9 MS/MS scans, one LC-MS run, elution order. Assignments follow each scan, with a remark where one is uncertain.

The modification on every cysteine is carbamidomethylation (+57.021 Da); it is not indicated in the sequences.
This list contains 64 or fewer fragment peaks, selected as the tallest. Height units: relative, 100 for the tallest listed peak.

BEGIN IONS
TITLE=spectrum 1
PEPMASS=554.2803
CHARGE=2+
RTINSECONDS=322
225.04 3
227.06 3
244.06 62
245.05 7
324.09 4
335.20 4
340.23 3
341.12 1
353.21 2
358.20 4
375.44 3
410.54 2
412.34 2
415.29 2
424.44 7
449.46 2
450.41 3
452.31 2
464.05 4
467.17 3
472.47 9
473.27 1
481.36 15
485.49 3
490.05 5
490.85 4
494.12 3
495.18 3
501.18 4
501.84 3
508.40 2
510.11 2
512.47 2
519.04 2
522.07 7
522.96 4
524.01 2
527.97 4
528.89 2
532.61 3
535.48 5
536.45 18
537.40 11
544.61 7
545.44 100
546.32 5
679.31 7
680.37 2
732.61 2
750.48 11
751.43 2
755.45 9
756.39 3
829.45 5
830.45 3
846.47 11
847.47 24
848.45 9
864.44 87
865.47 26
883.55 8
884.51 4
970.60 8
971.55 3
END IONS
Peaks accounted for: p-H2O++ (545.44), b8 (864.44), y2 (244.06), b8-NH3 (847.47), b9++ (481.36), b8-H2O (846.47), b7 (750.48), b9-H2O++ (472.47), y7 (755.45), b8-NH3 iso1 (848.45), y8 (883.55), y9 (970.60), b6 (679.31), y3 (358.20), y8 iso1 (884.51), b3-H2O (335.20), y2-NH3 (227.06), b4 (450.41), y9 iso1 (971.55), y7 iso1 (756.39), b3 (353.21), b7 iso1 (751.43), b6 iso1 (680.37)
Top candidate: HSKPTQANPQ (very high, 99%)

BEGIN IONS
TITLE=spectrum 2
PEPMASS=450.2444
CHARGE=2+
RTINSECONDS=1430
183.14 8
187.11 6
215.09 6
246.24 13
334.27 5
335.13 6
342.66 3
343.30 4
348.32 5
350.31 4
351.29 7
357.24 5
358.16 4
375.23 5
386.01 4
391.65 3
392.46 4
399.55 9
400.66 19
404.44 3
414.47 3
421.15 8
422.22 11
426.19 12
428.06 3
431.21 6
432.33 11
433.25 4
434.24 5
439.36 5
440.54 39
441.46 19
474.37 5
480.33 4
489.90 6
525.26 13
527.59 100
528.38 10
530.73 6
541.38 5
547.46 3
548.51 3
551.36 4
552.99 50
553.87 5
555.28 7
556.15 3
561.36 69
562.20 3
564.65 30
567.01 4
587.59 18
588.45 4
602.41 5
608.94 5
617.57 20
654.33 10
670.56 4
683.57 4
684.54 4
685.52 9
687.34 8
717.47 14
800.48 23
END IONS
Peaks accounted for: nothing assigned
Top candidate: unassigned

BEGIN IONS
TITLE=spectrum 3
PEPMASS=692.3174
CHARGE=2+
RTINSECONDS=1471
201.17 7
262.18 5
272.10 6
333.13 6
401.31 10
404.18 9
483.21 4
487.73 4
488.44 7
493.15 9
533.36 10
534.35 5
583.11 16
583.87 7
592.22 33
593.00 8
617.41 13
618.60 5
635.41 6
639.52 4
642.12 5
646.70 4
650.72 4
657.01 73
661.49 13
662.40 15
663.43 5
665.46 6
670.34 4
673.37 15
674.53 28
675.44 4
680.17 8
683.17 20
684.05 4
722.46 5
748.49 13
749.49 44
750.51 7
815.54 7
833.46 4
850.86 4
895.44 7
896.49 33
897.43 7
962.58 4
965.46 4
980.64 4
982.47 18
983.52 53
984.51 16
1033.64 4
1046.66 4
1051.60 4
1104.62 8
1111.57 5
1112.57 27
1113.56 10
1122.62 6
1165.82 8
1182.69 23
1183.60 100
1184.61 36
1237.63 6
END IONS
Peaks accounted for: y11 (1183.60), y9 (983.52), y7 (749.49), y11 iso1 (1184.61), y8 (896.49), y11++ (592.22), y10 (1112.57), p-H2O++ (683.17), y9 iso1 (984.51), y6 (662.40), b6-H2O (617.41), b4 (401.31), y5 (533.36), y10 iso1 (1113.56), y4 (404.18), b11-H2O (1104.62), y8 iso1 (897.43), y7 iso1 (750.51), b5 (488.44), b2 (201.17), y3 (333.13), b11 (1122.62), b3 (272.10), b6 (635.41), b12 (1237.63), y2 (262.18), y6 iso1 (663.43), b6-H2O iso1 (618.60), y5 iso1 (534.35), b7 (722.46), b8-H2O (833.46), b9-H2O (962.58), y9-H2O (965.46), b9 (980.64), b10 (1051.60), b10-H2O (1033.64)
Top candidate: TVAESFSQ[+0.9840]EAADK (high, 95%)

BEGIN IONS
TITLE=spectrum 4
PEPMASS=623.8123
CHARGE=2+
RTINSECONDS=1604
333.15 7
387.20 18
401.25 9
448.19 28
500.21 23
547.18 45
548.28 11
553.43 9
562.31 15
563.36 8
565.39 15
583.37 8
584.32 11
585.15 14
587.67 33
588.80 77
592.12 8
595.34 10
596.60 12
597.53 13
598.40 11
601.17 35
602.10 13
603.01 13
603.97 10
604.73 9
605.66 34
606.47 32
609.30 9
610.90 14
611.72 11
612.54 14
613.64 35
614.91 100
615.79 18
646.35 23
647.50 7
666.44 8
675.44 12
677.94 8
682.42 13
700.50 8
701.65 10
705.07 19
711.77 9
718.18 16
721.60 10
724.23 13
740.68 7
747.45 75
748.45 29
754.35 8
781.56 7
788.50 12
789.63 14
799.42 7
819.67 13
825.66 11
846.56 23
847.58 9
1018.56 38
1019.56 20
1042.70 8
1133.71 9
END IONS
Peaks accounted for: p-H2O++ (614.91), y7 (747.45), y5 (547.18), y10 (1018.56), b6 (601.17), y7 iso1 (748.45), y4 (448.19), y8 (846.56), b5 (500.21), y6 (646.35), y10 iso1 (1019.56), b6 iso1 (602.10), b7-H2O (682.42), y5 iso1 (548.28), y11 (1133.71), y8 iso1 (847.58), b4 (401.25), b7 (700.50), b6-H2O (583.37), y6 iso1 (647.50), b8-H2O (781.56), y3 (333.15), b8 (799.42)
Top candidate: IDGDVTVVN[+0.9840]GEK (very high, 98%)

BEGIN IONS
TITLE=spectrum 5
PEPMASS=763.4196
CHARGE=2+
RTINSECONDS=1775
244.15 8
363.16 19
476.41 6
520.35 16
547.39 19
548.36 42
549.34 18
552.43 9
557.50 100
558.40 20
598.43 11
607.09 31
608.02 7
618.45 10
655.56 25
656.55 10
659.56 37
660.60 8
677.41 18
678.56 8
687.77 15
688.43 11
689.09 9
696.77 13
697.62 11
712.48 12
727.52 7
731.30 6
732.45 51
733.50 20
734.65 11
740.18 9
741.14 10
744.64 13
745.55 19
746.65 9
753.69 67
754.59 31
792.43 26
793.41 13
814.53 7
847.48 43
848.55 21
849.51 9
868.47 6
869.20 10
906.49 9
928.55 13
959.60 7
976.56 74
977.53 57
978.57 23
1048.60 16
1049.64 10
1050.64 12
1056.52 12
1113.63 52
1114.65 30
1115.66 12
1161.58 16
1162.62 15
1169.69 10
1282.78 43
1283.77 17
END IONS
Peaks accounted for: b11 (1282.78), b11 iso1 (1283.77), b8 (928.55), b6 (712.48), b9 (1056.52), y5 (598.43), b10 (1169.69), y2 (244.15), y7 (814.53)
Top candidate: NRINVDTDQIIPK (low, 40%)

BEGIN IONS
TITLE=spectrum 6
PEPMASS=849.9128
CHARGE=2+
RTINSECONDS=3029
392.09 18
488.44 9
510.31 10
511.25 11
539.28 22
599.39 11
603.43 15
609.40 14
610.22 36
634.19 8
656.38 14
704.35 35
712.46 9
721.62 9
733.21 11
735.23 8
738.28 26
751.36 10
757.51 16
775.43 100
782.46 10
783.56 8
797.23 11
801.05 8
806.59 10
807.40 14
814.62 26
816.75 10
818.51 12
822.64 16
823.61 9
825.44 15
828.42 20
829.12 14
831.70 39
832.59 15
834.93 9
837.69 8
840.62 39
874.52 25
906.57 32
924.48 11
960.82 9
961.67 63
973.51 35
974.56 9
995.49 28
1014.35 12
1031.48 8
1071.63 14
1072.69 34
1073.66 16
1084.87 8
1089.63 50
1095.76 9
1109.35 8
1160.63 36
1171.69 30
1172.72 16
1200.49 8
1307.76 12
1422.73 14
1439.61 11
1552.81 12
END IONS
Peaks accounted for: y7 (775.43), y9 (961.67), y10 (1089.63), p-H2O++ (840.62), y11 (1160.63), b5 (610.22), y6 (704.35), b8-H2O (906.57), b9 (995.49), b6 (738.28), y8 (874.52), b4 (539.28), b3 (392.09), y7-H2O (757.51), b7 (825.44), y5 (603.43), b7-H2O (807.40), y13 (1422.73), y10-H2O (1071.63), b14 (1552.81), y12 (1307.76), a4 (511.25), b8 (924.48), b13 (1439.61), y4 (488.44)
Top candidate: [+26.0157]-SYDFAQSVATDEVLK (moderate, 80%)

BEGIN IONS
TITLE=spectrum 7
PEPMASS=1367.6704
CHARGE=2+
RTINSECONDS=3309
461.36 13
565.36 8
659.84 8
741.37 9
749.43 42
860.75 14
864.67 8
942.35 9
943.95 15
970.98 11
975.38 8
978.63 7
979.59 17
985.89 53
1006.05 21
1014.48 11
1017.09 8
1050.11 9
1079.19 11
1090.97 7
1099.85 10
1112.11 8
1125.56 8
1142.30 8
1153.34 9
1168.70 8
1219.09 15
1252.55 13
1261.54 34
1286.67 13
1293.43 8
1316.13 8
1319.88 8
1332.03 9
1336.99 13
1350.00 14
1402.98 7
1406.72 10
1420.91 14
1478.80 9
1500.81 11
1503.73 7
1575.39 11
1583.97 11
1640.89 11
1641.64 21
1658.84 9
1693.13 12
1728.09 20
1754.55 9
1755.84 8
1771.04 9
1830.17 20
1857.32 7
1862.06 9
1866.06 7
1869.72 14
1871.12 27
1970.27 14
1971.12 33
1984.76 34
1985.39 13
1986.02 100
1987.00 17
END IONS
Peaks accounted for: b17 (1986.02), y18++ (985.89), y7 (749.43), y22++ (1261.54), y18 (1971.12), b16 (1871.12), y16 (1728.09), b17 iso1 (1987.00), a8 (979.59), y11 (1219.09), y13 (1420.91), a11 (1286.67), y15 (1640.89), y14 (1583.97), b18++ (1050.11), y8 (864.67), y5 (565.36), y13-H2O (1402.98)
Top candidate: VISWYDNESGYSN[+0.9840]RVVDLAAYIAK (high, 95%)

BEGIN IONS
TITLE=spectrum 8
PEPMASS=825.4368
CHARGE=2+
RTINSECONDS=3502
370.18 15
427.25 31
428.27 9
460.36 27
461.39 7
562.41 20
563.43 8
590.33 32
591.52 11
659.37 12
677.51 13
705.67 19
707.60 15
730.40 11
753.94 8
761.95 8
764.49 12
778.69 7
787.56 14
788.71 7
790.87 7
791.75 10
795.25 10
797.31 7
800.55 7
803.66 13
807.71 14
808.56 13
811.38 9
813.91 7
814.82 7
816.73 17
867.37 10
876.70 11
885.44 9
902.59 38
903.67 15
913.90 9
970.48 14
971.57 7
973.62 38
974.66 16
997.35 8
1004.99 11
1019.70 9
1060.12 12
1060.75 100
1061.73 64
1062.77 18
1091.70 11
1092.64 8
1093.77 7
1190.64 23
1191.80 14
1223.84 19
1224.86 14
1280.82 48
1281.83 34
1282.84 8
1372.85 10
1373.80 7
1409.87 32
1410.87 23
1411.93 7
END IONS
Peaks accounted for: y10 (1060.75), y10 iso1 (1061.73), y12 (1280.82), y9 (973.62), y8 (902.59), y12 iso1 (1281.83), b5 (590.33), y13 (1409.87), b4 (427.25), y4 (460.36), y13 iso1 (1410.87), b11 (1190.64), a5 (562.41), y11 (1223.84), y13++ (705.67), p-H2O++ (816.73), y9 iso1 (974.66), y8 iso1 (903.67), b3 (370.18), b11 iso1 (1191.80), y7 (787.56), y11 iso1 (1224.86), b6 (677.51), b6-H2O (659.37), b7-H2O (730.40), b10 (1091.70), b5 iso1 (591.52), b4 iso1 (428.27), y14++ (761.95), b10 iso1 (1092.64), y4 iso1 (461.39), y7 iso1 (788.71)
Top candidate: [+26.0157]-TLEGYSADDLVTVLK (high, 85%)

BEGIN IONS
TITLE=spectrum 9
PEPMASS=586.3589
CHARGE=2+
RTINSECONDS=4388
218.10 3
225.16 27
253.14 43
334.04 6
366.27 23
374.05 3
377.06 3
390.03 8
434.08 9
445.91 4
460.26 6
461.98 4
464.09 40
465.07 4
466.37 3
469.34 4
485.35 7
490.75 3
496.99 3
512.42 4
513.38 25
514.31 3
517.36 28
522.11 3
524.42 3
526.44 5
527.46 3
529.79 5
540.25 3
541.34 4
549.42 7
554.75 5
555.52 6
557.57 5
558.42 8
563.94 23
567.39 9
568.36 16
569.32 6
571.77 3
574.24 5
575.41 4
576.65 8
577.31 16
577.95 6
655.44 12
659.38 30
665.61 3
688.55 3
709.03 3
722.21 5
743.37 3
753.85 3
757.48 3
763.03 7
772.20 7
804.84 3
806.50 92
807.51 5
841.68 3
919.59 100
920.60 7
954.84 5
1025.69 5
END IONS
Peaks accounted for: y9 (919.59), y8 (806.50), b2 (253.14), y7 (659.38), y5 (517.36), a2 (225.16), b4 (513.38), b3 (366.27), p-H2O++ (577.31), b6 (655.44), b5-NH3 (567.39), a4 (485.35), y9 iso1 (920.60), y4 (460.26), y8 iso1 (807.51), b10 (1025.69), y2 (218.10), b4 iso1 (514.31)
Top candidate: [+26.0157]-LLIFAAGELAK (moderate, 65%)

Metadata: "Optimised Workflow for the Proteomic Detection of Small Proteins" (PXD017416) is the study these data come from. The sample comes from Bacillus subtilis subsp. subtilis str. 168. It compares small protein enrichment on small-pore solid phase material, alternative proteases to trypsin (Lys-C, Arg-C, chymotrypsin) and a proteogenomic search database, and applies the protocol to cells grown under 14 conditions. Sample conditions: strain: 168 trp+; material: cells (intracellular proteins); extract: Lys-C digest; method: LTQ Orbitrap Elite, CID. Enzyme: trypsin. Fragmentation: CID. Fragment masses are of low resolution, good to about 0.5 m/z.